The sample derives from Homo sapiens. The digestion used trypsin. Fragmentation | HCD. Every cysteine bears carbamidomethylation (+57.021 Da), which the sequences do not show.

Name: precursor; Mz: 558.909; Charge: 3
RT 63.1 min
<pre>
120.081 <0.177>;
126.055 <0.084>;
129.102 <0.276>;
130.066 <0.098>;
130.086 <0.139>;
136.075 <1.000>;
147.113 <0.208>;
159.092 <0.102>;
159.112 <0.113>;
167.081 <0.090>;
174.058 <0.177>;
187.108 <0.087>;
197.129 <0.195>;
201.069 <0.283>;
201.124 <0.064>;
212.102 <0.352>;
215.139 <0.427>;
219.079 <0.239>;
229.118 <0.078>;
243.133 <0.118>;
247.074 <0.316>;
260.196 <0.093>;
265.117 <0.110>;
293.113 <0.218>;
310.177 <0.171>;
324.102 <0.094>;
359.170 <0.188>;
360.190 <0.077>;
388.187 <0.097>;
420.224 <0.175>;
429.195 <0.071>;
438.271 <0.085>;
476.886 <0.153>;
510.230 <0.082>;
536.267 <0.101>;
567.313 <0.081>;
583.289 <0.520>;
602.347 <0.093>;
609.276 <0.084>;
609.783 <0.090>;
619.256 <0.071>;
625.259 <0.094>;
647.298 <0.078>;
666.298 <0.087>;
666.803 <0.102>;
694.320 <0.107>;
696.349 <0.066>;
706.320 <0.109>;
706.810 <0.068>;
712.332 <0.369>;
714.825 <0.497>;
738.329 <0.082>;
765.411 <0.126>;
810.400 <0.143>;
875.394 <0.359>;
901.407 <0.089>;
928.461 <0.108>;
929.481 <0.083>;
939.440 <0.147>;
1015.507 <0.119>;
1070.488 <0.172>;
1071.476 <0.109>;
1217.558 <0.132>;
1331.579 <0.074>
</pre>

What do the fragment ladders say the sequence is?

Precursor (3+) at m/z 558.909: neutral mass 1673.705 Da.

The y ions, taken from the C-terminus, build up from water plus a proton (19.018):
y1 147.113: +128.095 = K
y2 310.177: +163.064 = Y
y3 438.271: +128.094 = K
y4 567.313: +129.042 = E
y5 696.349: +129.036 = E
y6 810.400: +114.051 = N
y7 939.440: +129.040 = E
y8 1070.488: +131.048 = M
y9 1217.558: +147.070 = F
Mass difference, last y ion to MH+: 457.15 = a gap (residues unknown)

Combined: [457.15 Da]FMENEEKYK. These steps give only the mass of each gap.

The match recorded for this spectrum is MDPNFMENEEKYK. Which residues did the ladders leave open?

457.15: MDPN, 457.163 by calculation
Peptide mass: 1673.707 Da (calculated).

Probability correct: 0.99
Assigned peaks:
147.113  y1
310.177  y2
438.271  y3
567.313  y4
696.349  y5
810.400  y6
939.440  y7
1070.488  y8
1217.558  y9
609.276  y9^2
1331.579  y10
666.298  y10^2
714.825  y11^2
476.886  y11^3
247.074  b2
129.102  y1-H2O
130.086  y1-NH3
706.320  y11-NH3^2
219.079  a2
359.170  int. PNF
619.256  int. PNFME
120.081  imm F
136.075  imm Y
609.783  y9^2 M+1
666.803  y10^2 M+1
Probably co-isolated: ELYEYCIK, charge 2, m/z 559.27; its peaks: b2 243.133, y2 260.196, y3 420.224, y4 583.289, y5 712.332, y6 875.394